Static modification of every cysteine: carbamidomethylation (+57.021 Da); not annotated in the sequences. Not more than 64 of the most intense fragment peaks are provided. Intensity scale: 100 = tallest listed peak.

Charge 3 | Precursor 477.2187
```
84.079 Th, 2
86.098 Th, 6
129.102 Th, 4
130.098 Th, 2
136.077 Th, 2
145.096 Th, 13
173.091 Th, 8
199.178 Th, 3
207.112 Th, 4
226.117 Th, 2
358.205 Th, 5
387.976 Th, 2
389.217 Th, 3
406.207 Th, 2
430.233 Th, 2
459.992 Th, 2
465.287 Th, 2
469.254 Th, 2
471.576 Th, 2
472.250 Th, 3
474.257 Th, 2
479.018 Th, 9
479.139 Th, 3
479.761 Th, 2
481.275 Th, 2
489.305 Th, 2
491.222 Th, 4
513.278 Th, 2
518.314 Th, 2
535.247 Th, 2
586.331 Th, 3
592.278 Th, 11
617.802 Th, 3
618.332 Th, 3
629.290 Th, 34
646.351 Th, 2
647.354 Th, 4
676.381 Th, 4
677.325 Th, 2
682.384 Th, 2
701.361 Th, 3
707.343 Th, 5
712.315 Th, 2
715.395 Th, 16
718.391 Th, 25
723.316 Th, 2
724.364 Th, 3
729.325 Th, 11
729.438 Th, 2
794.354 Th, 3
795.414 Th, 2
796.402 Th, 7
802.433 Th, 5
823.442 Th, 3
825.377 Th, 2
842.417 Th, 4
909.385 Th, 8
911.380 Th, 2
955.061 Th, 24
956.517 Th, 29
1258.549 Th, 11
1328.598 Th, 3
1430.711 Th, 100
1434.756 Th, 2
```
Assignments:
406.207: y4
592.278: y6
723.316: y7
794.354: y8
909.385: y9
629.290: y12++
1328.598: y13
173.091: b2
707.343: b7
129.102: y1-H2O
145.096: a2
136.077: imm Y
Proposed peptide: TAGYKDAMDAAGMK (confident)
Modified residues: none
Calculated mass: 1428.6377 Da
Precursor error: -2.4 ppm
Matched intensity: 22%
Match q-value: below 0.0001

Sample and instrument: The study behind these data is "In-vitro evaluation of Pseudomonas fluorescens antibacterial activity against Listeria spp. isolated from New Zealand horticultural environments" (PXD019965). The sample is from Pseudomonas fluorescens. Sample conditions: material: cells; medium: BHI broth; time: 24 h growth; extract: whole-cell lysate, tryptic digest. Digestion protease: trypsin. These spectra were measured on TripleTOF 6600.